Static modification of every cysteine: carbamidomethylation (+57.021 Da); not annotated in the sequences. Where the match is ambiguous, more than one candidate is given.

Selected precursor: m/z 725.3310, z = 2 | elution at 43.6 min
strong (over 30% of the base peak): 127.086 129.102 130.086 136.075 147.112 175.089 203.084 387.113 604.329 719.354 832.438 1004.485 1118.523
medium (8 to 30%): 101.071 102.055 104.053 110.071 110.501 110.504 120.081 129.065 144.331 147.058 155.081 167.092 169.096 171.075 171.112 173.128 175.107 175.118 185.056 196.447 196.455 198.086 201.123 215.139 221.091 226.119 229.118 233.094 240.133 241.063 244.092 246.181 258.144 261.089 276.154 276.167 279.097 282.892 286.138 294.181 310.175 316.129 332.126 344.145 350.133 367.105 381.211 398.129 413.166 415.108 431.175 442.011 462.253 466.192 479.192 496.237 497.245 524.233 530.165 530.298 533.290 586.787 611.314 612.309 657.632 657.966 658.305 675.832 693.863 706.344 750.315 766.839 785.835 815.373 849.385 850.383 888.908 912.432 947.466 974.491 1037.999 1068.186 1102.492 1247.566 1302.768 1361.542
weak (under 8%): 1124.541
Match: AMENGDIDAASVEK
Confidence in the match: 99%
Monoisotopic mass: 1448.6453 Da; Precursor error: +1.5 ppm; Share of listed intensity explained: 38%; Cleavages seen: 11 of 13; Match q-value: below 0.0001; Organism: Sparus aurata; Precursor neutral mass: 1448.647 Da
Fragment assignments:
  175.089 a2
  129.102 y1-H2O
  203.084 b2
  147.112 y1
  719.354 y7
  1004.485 y10
  832.438 y8
  604.329 y6
  130.086 y1-NH3
  1118.523 y11
  462.253 y4
  1247.566 y12
  276.154 y2
  258.144 y2-H2O
  102.055 immonium E
  332.126 b3
  286.138 int(GDI)
  104.053 immonium M
  947.466 y9
  533.290 y5
  344.145 int(DID)

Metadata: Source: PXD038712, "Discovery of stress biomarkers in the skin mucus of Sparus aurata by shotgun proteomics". Sample organism: Sparus aurata. Recorded for this sample: material: skin mucus; treatment: repeated net-handling. The peptides come from proteins digested with trypsin. Source instrument: Q Exactive.